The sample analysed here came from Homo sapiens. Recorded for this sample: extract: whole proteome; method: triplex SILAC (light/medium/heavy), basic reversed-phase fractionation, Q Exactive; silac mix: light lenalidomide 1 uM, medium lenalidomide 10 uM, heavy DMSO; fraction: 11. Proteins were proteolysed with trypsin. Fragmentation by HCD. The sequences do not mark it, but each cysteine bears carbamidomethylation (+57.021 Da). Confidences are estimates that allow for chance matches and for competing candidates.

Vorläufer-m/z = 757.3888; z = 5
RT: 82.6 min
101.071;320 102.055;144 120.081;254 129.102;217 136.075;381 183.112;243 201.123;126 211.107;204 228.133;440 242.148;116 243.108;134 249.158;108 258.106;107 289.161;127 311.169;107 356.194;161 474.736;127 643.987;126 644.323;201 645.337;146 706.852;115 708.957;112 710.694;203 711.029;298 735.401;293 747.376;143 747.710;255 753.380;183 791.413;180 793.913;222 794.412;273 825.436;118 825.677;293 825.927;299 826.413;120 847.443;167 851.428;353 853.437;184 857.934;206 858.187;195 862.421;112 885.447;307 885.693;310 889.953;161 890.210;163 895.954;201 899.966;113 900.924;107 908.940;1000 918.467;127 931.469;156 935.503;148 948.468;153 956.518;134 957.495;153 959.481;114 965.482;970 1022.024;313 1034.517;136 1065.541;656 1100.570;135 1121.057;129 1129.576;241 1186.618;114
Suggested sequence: LNQEGSDNEKIALLQSLLDDANLRKNELETENR (90%)
Mods: none
Elemental formula: C157H264N48O60
Theoretical neutral mass: 3781.9082 Da
Error: -0.2 ppm
Bonds covered: 11 of 32
Protein match: Protein Hook homolog 3 (HOOK3, Q86VS8)
Location: 479-511
Measured neutral mass: 3781.908 Da
Order not shown by the fragments: L1-N2, E4-L13, A21-E31, N32-R33
Fragment matches: y2 (289.161) | y13^2 (793.913) | y14^2 (851.428) | y15^2 (908.940) | y16^2 (965.482) | y16^3 (643.987) | y17^2 (1022.024) | y18^2 (1065.541) | y18^3 (710.694) | y19^2 (1129.576) | y19^3 (753.380) | b2 (228.133) | b3 (356.194) | b13^2 (706.852) | y19-17^2 (1121.057) | b2-17 (211.107) | b16-17^2 (862.421) | internal SL-18 (183.112) | internal SL (201.123) | internal LQ (242.148) | internal NQ (243.108) | internal QE (258.106) | immonium Q (101.071) | immonium E (102.055) | y16^3 isotope (644.323) | y18^3 isotope (711.029) | y13^2 isotope (794.412)